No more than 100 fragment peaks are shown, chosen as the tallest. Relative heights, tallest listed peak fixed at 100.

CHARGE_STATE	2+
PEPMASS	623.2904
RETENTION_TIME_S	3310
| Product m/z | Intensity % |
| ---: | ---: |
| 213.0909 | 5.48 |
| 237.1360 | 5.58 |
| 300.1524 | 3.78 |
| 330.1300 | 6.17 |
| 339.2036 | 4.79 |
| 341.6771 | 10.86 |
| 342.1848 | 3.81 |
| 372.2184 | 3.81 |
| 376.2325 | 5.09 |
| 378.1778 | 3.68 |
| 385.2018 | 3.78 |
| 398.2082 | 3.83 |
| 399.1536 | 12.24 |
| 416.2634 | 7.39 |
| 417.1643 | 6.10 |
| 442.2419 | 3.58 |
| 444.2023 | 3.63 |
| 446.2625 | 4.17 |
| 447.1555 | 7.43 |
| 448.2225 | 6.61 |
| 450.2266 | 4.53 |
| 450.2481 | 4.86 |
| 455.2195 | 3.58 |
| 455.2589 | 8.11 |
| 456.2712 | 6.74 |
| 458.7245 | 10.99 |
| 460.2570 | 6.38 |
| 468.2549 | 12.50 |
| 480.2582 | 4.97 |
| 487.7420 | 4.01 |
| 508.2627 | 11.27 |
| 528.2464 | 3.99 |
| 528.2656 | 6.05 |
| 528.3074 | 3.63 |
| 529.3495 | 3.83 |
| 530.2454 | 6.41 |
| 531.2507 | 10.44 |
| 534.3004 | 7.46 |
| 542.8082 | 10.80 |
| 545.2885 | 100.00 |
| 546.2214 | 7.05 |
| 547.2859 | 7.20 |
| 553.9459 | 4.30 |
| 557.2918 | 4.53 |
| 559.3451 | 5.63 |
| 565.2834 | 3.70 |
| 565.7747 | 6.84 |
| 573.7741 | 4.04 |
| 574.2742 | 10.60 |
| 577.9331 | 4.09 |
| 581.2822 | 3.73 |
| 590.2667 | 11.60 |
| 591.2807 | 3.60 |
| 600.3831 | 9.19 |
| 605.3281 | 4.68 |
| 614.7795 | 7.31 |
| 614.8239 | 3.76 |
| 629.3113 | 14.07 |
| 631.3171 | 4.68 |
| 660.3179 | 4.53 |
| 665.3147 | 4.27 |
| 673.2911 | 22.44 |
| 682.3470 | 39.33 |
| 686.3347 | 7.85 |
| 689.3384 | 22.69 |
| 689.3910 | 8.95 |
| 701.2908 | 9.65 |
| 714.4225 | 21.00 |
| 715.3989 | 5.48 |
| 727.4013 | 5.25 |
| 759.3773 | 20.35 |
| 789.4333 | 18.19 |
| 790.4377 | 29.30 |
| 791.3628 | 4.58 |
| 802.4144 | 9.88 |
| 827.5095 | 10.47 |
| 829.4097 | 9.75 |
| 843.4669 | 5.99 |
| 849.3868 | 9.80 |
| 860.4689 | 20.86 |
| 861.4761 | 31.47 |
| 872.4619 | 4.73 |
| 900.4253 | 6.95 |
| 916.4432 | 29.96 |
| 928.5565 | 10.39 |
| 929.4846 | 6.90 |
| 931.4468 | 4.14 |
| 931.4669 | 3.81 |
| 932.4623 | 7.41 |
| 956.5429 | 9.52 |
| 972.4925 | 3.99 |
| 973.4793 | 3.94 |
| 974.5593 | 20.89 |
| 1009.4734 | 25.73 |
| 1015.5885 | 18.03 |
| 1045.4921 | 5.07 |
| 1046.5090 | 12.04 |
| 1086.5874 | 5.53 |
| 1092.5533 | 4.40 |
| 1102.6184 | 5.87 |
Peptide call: DDVSFHPC(pam)VR (prob. 0.99)
PTMs: propionamide on C8 | Formula: C53H80N16O17S | Theoretical neutral mass: 1244.5608 Da | Precursor mass error: +4.4 ppm | Matched intensity: 31% | From protein: AP-3 complex subunit mu-2 (AP3M2, P53677) | Residues: 229-238 | Taxon: Homo sapiens | Termini: one end was not made by the enzyme | Order not fixed by the main ion series: P7-R10
Peaks accounted for: 545.2885 [y4+]; 682.3470 [y5+]; 341.6771 [y5++]; 829.4097 [y6+]; 916.4432 [y7+]; 458.7245 [y7++]; 508.2627 [y8++]; 565.7747 [y9++]; 330.1300 [b3+]; 417.1643 [b4+]; 701.2908 [b6+]; 528.2656 [y4-NH3+]; 665.3147 [y5-NH3+]; 399.1536 [b4-H2O+]; 546.2214 [b5-H2O+]; 673.2911 [a6+]; 614.7795 [precursor-NH3++]

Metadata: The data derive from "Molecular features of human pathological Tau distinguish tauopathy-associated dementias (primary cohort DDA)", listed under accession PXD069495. The material is from Homo sapiens. Digested with trypsin. Measurements were performed with timsTOF Pro as the instrument.